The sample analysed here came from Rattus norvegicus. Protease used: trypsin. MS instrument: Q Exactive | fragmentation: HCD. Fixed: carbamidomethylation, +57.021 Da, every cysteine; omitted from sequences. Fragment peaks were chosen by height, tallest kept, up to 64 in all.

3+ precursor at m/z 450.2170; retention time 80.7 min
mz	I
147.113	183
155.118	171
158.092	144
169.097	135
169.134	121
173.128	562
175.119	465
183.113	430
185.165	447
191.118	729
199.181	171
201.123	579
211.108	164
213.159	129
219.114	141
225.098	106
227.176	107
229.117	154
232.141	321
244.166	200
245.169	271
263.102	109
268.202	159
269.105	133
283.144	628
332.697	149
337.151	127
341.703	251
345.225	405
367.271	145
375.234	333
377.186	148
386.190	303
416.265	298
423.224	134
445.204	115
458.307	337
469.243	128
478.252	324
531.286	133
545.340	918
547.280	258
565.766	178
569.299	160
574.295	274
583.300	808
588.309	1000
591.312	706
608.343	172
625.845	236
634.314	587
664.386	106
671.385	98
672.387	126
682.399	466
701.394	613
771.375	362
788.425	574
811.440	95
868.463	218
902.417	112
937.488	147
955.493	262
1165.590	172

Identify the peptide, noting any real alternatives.
AFDLMHSGN[Deamidated]SIR
Confidence: 0.95

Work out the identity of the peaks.
158.092 [y1-NH3], 175.119 [y1], 191.118 [a2], 219.114 [b2], 375.234 [y3], 377.186 [y7-H2O++], 386.190 [y7++], 547.280 [y5], 565.766 [y10++], 634.314 [y6], 771.375 [y7], 902.417 [y8]

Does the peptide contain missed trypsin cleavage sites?
Zero missed sites.

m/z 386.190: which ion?
It is y7++ at m/z 386.190: the last 7 residues (HSGNSIR), charge 2+.

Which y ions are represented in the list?
y1, y3, y5, y6, y7, y8 and y10.

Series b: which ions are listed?
b2.